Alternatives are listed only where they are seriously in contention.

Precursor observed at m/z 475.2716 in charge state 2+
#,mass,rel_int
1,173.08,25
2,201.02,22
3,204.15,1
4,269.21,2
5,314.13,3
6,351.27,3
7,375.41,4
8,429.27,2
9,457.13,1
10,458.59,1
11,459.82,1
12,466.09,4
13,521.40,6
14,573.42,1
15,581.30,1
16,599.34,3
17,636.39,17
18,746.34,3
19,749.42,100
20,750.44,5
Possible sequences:
* SIIDGLFGK, confident
Monoisotopic mass: 948.5280 Da; Precursor mass error: +0.6 ppm; Intensity explained: 95%; Cleavages seen: 5 of 8; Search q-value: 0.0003; Residues the ladder does not order: S1-I2, G5-L6, G8-K9
Peak labels: y2 (204.15), y3 (351.27), y5 (521.40), y6 (636.39), y7 (749.42), y7++ (375.41), b2 (201.02), b3 (314.13), b4 (429.27), b6 (599.34), b7 (746.34), b6-H2O (581.30), a2 (173.08), y7 M+1 (750.44)

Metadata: The study covers Bathymodiolus thermophilus and Bathymodiolus azoricus. Enzyme: trypsin. Fragment masses are of low resolution, good to about 0.5 m/z.